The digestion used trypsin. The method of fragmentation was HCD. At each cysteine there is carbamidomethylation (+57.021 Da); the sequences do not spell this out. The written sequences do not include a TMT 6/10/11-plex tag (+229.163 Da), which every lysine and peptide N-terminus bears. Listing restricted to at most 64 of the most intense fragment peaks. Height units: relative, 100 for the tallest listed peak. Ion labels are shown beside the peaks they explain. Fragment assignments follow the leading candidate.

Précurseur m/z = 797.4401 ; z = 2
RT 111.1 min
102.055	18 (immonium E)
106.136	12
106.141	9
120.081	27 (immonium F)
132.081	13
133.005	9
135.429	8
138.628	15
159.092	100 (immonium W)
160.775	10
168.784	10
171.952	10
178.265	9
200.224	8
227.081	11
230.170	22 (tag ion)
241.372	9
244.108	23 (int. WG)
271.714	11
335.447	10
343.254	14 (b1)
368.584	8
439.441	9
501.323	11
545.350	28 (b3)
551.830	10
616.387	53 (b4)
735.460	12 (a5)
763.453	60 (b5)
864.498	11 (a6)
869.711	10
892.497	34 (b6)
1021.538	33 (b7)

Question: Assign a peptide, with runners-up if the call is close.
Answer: LTTAFEEVWGVI, probability 0.99

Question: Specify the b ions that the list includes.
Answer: b1, b3, b4, b5, b6 and b7.